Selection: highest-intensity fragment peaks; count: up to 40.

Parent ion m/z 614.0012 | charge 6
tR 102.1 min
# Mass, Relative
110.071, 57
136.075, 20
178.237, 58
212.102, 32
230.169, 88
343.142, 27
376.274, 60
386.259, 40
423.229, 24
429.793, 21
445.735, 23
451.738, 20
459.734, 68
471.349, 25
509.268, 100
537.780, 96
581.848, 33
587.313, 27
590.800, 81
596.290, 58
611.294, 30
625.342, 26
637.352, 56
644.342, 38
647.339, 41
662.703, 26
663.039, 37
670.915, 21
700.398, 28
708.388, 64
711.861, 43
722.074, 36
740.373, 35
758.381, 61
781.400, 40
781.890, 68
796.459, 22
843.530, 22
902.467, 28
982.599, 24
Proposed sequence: (tmt)-ALN(deam)DHHVYLEGTLLK(tmt)PNMVTAGHAC(cam)TK(tmt)
Posterior probability: 95%
PTMs: a TMT 6/10/11-plex tag on the N-terminus, deamidation on N3, a TMT 6/10/11-plex tag on K15, carbamidomethylation on C25 and a TMT 6/10/11-plex tag on K27
Chemical formula: C154[13C]12H267N40[15N]3O46S2
Share of listed intensity explained: 78%
Bond coverage: 18 of 26
Species: Felis catus
Precursor neutral mass: 3677.964 Da
Interpreted peaks: 509.268 is b7(2+) | 537.780 is y8(2+) | 230.169 is tag ion | 590.800 is b8(2+) | 459.734 is b6(2+) | 781.890 is b12-H2O(2+) | 708.388 is y4 | 758.381 is y12(2+) | 376.274 is y1 | 110.071 is imm(H) | 637.352 is y3 | 711.861 is b10(2+) | 647.339 is b9(2+) | 781.400 is b5 | 644.342 is b4 | 663.039 is y14(3+) isotope | 722.074 is b15(3+) | 740.373 is b11(2+) | 212.102 is internal-PN | 902.467 is y6 | 700.398 is y15(3+) | 343.142 is internal-PNM | 587.313 is y9(2+) | 662.703 is y14(3+) | 471.349 is internal-LK(tmt) | 423.229 is y5(2+) | 136.075 is imm(Y) | 451.738 is y6(2+)

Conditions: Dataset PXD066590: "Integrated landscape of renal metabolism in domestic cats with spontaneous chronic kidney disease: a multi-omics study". The sample was taken from Felis catus. Sample details: material: kidney cortex. The digest was prepared with trypsin. The measurements were made on Orbitrap Fusion Lumos.